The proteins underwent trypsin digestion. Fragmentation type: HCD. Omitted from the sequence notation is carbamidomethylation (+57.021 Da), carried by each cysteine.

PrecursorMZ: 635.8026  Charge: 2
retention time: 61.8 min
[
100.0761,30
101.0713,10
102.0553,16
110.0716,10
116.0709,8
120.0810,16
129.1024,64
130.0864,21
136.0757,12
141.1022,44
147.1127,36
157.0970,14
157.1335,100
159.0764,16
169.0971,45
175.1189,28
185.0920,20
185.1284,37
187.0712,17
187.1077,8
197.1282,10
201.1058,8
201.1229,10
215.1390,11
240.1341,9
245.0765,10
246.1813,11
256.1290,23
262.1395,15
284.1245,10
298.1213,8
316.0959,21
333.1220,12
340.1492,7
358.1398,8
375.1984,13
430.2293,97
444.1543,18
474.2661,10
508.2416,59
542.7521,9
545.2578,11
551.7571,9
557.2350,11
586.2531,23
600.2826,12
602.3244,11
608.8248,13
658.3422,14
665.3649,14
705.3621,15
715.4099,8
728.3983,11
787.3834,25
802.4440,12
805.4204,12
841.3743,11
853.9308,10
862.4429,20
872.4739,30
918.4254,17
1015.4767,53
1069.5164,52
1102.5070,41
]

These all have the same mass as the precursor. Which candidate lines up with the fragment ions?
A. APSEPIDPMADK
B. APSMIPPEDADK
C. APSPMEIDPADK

C

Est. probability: 99%
Matched peaks:
- E immonium, 102.06
- y1-H2O, 129.10
- y1-NH3, 130.09
- a2, 141.10
- y1, 147.11
- b2, 169.10
- b3, 256.13
- y2, 262.14
- int(DPA), 284.12
- int(PME), 358.14
- y4, 430.23
- y9^2, 508.24
- y10-H2O^2, 542.75
- y5, 545.26
- y10^2, 551.76
- int(PMEID), 586.25
- y11^2, 600.28
- y6, 658.34
- y7, 787.38
- b8, 841.37
- y8, 918.43
- y9, 1015.48
- y10, 1102.51